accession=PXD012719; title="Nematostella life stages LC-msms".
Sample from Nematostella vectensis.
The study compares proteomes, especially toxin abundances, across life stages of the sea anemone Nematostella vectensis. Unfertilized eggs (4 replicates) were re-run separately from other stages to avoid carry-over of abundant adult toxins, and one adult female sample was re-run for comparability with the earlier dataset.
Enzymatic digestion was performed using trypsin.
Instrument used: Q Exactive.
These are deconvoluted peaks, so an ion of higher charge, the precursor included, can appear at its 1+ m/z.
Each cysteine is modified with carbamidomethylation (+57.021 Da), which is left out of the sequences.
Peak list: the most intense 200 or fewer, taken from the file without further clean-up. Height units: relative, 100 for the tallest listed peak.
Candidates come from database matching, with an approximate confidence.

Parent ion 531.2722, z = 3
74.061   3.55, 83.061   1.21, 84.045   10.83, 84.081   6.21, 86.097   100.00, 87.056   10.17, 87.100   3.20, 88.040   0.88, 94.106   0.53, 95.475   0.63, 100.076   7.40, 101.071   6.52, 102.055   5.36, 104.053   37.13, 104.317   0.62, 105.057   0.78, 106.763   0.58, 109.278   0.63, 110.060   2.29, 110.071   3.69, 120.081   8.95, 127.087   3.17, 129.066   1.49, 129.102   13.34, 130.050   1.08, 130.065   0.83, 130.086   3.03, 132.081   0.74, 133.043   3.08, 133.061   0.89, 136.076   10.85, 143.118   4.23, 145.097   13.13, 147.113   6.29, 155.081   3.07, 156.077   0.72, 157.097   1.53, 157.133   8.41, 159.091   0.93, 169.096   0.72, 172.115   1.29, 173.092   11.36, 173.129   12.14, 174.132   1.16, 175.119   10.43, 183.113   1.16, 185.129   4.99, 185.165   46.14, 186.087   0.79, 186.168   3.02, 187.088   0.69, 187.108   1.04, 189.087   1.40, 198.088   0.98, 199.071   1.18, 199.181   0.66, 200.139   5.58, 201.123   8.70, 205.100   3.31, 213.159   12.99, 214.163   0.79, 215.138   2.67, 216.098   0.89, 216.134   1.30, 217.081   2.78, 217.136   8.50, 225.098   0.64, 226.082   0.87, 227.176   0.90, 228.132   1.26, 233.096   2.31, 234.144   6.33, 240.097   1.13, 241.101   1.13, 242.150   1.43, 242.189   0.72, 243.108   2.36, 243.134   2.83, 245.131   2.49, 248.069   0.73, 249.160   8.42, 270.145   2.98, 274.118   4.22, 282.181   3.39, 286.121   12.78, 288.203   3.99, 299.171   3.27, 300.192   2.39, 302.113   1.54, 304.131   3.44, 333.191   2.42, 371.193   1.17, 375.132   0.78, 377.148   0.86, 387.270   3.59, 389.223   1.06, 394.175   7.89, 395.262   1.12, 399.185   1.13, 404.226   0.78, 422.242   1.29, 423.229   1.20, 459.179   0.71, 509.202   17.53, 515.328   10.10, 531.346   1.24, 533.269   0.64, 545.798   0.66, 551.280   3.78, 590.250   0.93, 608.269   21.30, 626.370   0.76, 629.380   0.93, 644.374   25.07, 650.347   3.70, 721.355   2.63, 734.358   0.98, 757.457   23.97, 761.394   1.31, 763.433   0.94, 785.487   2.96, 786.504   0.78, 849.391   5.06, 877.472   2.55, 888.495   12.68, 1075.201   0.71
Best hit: LVSLSEQNLVDCSK
Probability: 0.99
Other possibilities: -
Mods: only the fixed ones
Molecular formula: C66H114N18O25S
Bond coverage: 8 of 13
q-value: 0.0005
Protein match: Cathepsin L (NEMVEDRAFT_v1g180651, A7RPY5)
Residues: 153-166
Taxon: Nematostella vectensis
Fragment ions: 147.113 -> y1 +K, 74.061 -> y1 2+, 234.144 -> y2 +S, 394.175 -> y3 +C, 509.202 -> y4 +D, 608.269 -> y5 +V, 721.355 -> y6 +L, 213.159 -> b2 +LV, 300.192 -> b3 +S, 129.102 -> y1-H2O, 130.086 -> y1-NH3, 216.134 -> y2-H2O, 377.148 -> y3-NH3, 282.181 -> b3-H2O, 395.262 -> b4-H2O, 185.165 -> a2, 375.132 -> int(VDC), 459.179 -> int(SEQN), 84.045 -> Imm-E-H2O, 84.081 -> Imm-K-NH3, 86.097 -> Imm-L/I, 87.056 -> Imm-N, 88.040 -> Imm-D, 101.071 -> Imm-Q, 102.055 -> Imm-E, 133.043 -> Imm-C(cam), 87.100 -> Imm-L/I isotope, 186.168 -> a2 isotope, 214.163 -> b2 isotope